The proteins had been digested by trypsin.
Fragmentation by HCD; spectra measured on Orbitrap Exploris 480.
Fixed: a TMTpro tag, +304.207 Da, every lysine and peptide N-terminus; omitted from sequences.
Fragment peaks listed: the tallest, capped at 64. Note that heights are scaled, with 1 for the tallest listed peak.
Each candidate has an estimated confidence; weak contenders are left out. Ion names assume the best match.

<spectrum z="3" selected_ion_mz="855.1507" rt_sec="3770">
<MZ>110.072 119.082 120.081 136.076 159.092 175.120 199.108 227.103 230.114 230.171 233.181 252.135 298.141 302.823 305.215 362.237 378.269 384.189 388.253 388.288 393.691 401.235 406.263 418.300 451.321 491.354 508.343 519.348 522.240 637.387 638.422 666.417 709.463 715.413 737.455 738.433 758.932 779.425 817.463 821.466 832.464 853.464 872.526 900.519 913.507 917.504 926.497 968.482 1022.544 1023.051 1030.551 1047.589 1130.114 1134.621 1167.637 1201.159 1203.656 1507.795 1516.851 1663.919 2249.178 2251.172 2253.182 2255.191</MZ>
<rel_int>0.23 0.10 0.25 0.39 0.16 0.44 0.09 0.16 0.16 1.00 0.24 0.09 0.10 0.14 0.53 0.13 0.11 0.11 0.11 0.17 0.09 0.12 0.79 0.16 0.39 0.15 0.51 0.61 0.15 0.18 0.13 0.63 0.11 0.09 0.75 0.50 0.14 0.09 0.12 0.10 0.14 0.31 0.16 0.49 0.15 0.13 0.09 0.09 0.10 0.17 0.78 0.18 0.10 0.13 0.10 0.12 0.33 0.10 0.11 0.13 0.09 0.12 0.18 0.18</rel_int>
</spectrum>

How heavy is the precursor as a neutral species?
Applying (m/z − 1.00728) × 3 yields 2562.430 Da.

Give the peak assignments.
{"imm. F": 120.081, "imm. Y": 136.076, "tag ion": 305.215, "a1": 378.269, "b1": 406.263, "y1": 451.321, "a2": 491.354, "y2": 508.343, "b2": 519.348, "y3": 637.387, "a3": 638.422, "b3": 666.417, "a4": 709.463, "y8 2+": 715.413, "b4": 737.455, "y4": 738.433, "y9 2+": 758.932, "y10 2+": 832.464, "y5": 853.464, "a5": 872.526, "b5": 900.519, "b11 2+": 913.507, "y13 2+": 1023.051, "b6": 1047.589, "b7": 1134.621, "y9": 1516.851, "y10": 1663.919}

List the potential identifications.
TIFAYFSGSKDTEGK
Assignment confidence: confident, 99%